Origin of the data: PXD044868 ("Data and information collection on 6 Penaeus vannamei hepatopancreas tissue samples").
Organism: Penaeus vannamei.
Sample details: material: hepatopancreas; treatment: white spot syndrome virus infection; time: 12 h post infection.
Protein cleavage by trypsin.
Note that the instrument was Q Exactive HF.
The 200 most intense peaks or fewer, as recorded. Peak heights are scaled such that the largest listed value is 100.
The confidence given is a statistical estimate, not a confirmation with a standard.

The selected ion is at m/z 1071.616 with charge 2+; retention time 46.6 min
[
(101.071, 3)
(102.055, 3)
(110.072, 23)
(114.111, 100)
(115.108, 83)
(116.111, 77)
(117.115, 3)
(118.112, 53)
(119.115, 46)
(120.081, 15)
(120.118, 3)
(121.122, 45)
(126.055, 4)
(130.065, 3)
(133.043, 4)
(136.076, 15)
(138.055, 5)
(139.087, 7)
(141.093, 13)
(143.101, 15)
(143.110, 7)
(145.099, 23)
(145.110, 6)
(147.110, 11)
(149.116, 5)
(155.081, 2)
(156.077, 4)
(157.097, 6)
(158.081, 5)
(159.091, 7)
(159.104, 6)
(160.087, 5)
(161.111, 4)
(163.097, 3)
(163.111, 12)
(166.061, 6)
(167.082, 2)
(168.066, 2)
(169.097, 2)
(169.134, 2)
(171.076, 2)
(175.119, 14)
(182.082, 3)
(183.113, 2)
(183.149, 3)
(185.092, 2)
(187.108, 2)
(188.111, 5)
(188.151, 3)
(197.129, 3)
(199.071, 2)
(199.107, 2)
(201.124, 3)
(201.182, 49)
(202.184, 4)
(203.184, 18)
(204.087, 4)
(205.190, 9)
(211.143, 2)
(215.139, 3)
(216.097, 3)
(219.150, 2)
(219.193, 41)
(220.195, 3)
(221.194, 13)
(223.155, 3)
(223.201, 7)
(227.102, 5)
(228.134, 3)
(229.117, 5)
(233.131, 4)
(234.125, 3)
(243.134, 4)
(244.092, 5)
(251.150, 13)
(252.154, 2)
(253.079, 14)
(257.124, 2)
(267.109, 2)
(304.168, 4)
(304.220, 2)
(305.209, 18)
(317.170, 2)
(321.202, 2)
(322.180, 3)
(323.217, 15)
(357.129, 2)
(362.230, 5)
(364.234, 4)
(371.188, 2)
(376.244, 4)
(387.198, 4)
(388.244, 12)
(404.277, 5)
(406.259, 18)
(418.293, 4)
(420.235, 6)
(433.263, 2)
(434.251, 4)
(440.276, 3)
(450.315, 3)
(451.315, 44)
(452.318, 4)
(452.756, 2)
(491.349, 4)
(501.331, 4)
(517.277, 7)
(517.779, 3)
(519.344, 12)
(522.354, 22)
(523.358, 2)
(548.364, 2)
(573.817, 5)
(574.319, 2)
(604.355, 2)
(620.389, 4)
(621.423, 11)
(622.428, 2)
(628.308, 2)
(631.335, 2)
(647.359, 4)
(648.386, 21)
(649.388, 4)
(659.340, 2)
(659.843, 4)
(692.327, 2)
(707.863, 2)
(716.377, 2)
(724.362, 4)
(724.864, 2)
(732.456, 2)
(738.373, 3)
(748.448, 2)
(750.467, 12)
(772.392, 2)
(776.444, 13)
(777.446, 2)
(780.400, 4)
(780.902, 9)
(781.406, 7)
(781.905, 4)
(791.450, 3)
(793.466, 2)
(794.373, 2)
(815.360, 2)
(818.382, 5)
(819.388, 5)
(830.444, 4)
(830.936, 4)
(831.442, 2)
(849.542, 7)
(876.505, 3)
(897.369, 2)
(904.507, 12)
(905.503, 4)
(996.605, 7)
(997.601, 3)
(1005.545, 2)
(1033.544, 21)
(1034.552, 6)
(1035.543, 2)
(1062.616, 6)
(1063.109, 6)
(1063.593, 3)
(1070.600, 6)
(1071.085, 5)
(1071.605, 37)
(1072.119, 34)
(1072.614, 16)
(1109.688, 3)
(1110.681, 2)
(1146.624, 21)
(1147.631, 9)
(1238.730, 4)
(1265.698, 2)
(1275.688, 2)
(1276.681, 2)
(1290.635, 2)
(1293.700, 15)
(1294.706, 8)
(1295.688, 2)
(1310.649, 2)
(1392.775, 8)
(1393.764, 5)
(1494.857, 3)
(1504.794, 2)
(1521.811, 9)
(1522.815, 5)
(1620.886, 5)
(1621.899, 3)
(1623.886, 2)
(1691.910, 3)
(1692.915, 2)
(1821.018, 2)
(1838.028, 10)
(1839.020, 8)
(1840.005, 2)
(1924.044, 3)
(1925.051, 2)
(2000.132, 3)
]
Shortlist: {"[iTRAQ8plex]-TLEQQELFVEVAK[iTRAQ8plex]": "firm, 99%"}
Modified residues: an iTRAQ 8-plex tag on the N-terminus and an iTRAQ 8-plex tag on K13
Calculated monoisotopic mass: 2141.2193 Da
Matched intensity: 48%
Backbone bonds with an ion: 12 of 12
Protein match: Ankyrin-2-like (C7M84_009642, A0A423T6A9)
Species: Penaeus vannamei
Measured neutral mass: 2141.217 Da
Peak identities: 101.071 [Q immonium]; 102.055 [E immonium]; 114.111 [tag reporter]; 115.108 [tag reporter]; 116.111 [tag reporter]; 117.115 [tag reporter]; 118.112 [tag reporter]; 119.115 [tag reporter]; 120.118 [tag reporter]; 121.122 [tag reporter]; 406.259 [b1]; 451.315 [y1]; 452.318 [y1 isotope]; 491.349 [a2]; 501.331 [b2-H2O]; 519.344 [b2]; 522.354 [y2]; 523.358 [y2 isotope]; 620.389 [a3]; 621.423 [y3]; 622.428 [y3 isotope]; 648.386 [b3]; 649.388 [b3 isotope]; 732.456 [y4-H2O]; 748.448 [a4]; 750.467 [y4]; 776.444 [b4]; 777.446 [b4 isotope]; 849.542 [y5]; 876.505 [a5]; 904.507 [b5]; 905.503 [b5 isotope]; 996.605 [y6]; 997.601 [y6 isotope]; 1005.545 [a6]; 1033.544 [b6]; 1034.552 [b6 isotope]; 1062.616 [prec-H2O++]; 1063.109 [prec-H2O++ isotope]; 1109.688 [y7]; 1146.624 [b7]; 1147.631 [b7 isotope]; 1238.730 [y8]; 1265.698 [a8]; 1275.688 [b8-H2O]; 1276.681 [b8-NH3]; 1293.700 [b8]; 1294.706 [b8 isotope]; 1392.775 [b9]; 1494.857 [y10]; 1504.794 [b10-NH3]; 1521.811 [b10]; 1522.815 [b10 isotope]; 1620.886 [b11]; 1621.899 [b11 isotope]; 1623.886 [y11]; 1691.910 [b12]; 1692.915 [b12 isotope]